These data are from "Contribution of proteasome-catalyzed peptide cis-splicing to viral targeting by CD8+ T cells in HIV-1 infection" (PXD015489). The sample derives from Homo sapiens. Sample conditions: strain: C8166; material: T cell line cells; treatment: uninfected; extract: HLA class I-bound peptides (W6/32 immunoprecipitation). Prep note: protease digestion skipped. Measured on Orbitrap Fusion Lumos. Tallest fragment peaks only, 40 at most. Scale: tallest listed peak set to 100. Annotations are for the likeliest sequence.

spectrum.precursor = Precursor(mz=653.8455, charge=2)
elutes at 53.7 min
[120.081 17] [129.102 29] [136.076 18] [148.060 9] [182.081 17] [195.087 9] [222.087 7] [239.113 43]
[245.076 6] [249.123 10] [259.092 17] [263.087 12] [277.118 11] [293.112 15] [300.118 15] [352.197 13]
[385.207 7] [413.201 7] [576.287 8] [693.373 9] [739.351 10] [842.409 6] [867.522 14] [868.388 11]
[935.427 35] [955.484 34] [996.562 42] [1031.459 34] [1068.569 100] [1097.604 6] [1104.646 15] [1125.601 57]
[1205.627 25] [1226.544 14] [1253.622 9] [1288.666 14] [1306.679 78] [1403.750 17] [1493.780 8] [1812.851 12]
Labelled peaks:
182.081  y1
842.409  y6
955.484  y7
1068.569  y8
1205.627  y9
239.113  b2
352.197  b3
867.522  b7
996.562  b8
1125.601  b9
293.112  y2-H2O
1097.604  a9
1306.679  precursor
249.123  FE-CO internal
259.092  EE internal
277.118  FE internal
120.081  immonium F
136.076  immonium Y
Proposed peptide: THLLRVFEEY [confident, 99%]
Elemental formula: C61H91N15O17
Precursor error: +3.6 ppm
Matched intensity: 64%
Bond coverage: 7 of 9
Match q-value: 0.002